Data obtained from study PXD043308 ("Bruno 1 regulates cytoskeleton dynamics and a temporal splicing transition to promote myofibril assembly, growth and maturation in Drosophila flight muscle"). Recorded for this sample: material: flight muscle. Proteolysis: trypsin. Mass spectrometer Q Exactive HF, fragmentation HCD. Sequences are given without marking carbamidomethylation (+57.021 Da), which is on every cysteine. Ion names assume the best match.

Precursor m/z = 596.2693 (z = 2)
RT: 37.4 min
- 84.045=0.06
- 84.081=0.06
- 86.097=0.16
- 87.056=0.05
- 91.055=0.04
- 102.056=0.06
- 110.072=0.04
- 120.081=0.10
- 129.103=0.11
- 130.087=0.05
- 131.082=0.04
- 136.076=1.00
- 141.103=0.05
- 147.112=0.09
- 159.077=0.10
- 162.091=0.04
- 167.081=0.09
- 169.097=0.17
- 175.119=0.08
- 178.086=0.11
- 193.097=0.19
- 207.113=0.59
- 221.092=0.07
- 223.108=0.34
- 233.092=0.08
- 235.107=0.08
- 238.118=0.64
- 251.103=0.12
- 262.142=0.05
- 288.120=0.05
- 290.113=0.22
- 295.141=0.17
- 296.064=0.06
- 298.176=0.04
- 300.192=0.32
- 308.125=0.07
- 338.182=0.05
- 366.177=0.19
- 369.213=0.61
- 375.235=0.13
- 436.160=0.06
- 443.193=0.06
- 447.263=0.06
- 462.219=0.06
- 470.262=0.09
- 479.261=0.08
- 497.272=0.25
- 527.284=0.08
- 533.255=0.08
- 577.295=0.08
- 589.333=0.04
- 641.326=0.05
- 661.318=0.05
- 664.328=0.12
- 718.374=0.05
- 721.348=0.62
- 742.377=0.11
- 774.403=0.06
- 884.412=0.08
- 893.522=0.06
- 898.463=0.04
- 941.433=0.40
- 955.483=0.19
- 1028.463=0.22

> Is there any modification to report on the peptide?
No, nothing to report.

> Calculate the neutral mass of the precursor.
1190.524 Da, the result of (m/z minus 1.00728) times 2.

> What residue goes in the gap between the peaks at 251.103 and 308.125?
The gap is 57.022, which matches glycine (G), residue mass 57.021.

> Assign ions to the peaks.
175.12 y1 +R
375.24 y3 +LS
577.30 y5 +SD
664.33 y6 +S
721.35 y7 +G
884.41 y8 +Y
941.43 y9 +G
1028.46 y10 +S
251.10 b2 +YS
308.13 b3 +G
462.22 y9-H2O++
233.09 b2-H2O
290.11 b3-H2O
223.11 a2
86.10 imm L/I
136.08 imm Y

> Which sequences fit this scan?
  YSGYGSSDLSR (99%)
Probable co-eluting peptide: SFGGVTNGPPEK, 2+, precursor 595.30. Ions: y1 147.11, b2 235.11, y4 470.26, y5 527.28, y6 641.33, y7 742.38, y9 898.46, y10 955.48